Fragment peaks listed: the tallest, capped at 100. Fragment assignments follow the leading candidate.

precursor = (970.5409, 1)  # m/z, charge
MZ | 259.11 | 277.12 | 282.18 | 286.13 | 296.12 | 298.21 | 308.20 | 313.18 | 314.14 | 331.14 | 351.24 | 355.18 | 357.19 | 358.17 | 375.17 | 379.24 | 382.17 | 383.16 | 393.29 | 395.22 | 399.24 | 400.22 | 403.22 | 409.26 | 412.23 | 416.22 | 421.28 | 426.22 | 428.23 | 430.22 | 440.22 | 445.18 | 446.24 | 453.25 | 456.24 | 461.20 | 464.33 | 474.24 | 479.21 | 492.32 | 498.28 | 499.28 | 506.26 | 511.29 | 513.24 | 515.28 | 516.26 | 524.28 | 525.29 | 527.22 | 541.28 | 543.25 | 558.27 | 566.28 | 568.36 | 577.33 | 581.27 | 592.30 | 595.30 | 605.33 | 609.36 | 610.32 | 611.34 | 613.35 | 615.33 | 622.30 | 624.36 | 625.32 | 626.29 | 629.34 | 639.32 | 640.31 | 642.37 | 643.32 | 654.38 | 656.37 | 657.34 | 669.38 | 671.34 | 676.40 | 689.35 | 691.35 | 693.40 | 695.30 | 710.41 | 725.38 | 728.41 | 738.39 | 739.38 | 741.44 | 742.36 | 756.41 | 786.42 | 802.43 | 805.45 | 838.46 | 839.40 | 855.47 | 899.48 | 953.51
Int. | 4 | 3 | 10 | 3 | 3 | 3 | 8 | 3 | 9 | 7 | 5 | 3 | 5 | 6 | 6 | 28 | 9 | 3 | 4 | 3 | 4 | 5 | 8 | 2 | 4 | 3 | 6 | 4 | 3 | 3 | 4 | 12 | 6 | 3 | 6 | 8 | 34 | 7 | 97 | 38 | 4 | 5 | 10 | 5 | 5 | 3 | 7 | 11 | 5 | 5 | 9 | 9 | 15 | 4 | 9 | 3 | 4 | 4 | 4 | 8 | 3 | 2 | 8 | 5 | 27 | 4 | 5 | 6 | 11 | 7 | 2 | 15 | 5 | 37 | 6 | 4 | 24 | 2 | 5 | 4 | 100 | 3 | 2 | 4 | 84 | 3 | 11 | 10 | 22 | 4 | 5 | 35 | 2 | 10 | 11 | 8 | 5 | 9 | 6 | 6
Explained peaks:
y6 689.35
y4 479.21
b5 492.32
a5 464.33
b4 379.24
int(PLPSE) 524.28
b8 805.45
y7 802.43
b3 282.18
y3 382.17
int(PSE) 314.14
y4-H2O 461.20
int(PLP) 308.20
y8 899.48
int(PLPL) 421.28
precursor-NH3 953.51
y6-H2O 671.34
a4 351.24
int(PLPSE) iso1 525.29
b7 676.40
y5 592.30
y2-H2O 277.12
int(PSE-H2O) 296.12
Best match: APLPLPSEF (near certain, 99%)
Mods: none
Molecular formula: C47H71N9O13
Theoretical neutral mass: 969.5171 Da
Mass error: +17.0 ppm
Intensity explained: 41%
Bond coverage: 8 of 8
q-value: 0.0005
Protein: Golgi reassembly-stacking protein 2 (GORASP2, Q9H8Y8)
Residues: 356-364
Species: Homo sapiens
Observed mass: 969.534 Da
Residues whose order the peaks leave open: none

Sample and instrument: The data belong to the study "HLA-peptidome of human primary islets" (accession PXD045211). Sample from Homo sapiens. Sample conditions: material: pancreatic islets; clinical group: non-diabetic donor; treatment: none (untreated); extract: HLA class I-bound peptides (W6/32 immunoprecipitation). Protease digestion: not performed. MS/MS acquired on timsTOF SCP.